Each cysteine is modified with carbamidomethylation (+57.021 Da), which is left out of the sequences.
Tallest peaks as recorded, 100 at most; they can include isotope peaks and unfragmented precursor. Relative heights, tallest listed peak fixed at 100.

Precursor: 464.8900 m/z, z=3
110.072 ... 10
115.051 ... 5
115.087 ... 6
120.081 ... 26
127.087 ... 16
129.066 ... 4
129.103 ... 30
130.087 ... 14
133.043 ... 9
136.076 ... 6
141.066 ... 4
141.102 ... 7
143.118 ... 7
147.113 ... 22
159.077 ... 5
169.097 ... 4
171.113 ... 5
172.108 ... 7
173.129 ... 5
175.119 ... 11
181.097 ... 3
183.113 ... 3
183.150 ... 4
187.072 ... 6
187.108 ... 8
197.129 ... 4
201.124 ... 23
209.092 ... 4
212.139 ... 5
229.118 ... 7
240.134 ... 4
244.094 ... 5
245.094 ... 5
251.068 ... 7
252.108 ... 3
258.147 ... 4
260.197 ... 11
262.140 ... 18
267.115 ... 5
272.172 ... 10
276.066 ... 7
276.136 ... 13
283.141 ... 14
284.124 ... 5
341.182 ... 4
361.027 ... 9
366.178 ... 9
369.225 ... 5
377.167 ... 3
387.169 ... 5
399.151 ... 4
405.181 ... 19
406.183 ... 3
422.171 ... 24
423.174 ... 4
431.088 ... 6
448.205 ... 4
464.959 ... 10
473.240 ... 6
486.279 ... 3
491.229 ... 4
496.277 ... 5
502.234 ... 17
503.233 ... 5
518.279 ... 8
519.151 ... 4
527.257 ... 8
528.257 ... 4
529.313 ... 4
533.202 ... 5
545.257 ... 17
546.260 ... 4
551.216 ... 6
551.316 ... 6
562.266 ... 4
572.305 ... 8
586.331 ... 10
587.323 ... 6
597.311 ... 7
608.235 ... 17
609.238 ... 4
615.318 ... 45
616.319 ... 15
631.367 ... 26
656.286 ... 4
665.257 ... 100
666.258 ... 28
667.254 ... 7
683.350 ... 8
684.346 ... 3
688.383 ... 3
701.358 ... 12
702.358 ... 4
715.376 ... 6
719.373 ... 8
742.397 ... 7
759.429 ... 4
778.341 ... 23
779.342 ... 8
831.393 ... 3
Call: M[Oxidation]KEPLLGGECDK (almost certain, 99%)
PTMs: oxidation on M1
Monoisotopic mass: 1391.6425 Da
Error: +4.1 ppm
Explained intensity: 48%
Source protein: Zinc finger MYM-type protein 1 (ZMYM1, Q5SVZ6)
Location: 1-12
Taxon: Homo sapiens
Precursor neutral mass: 1391.648 Da
Order taken from the database: M1-K2
What each peak is:
129.10  y1-H2O
130.09  y1-NH3
133.04  imm. C(cam)
147.11  y1
212.14  b2-CH4SO
244.09  GGE internal
262.14  y2
276.14  b2
341.18  b3-CH4SO
387.17  b3-H2O
405.18  b3
406.18  b3 iso1
422.17  y3
423.17  y3 iso1
502.23  b4
503.23  b4 iso1
533.20  y4-H2O
551.22  y4
551.32  b5-CH4SO
587.32  a5
597.31  b5-H2O
608.24  y5
609.24  y5 iso1
615.32  b5
616.32  b5 iso1
665.26  y6
666.26  y6 iso1
778.34  y7
779.34  y7 iso1

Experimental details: Source organism: Homo sapiens. Sample details: strain: HEK293T; material: cells; method: Q Exactive, data-dependent MS/MS. Digest: trypsin. Fragmentation type: HCD.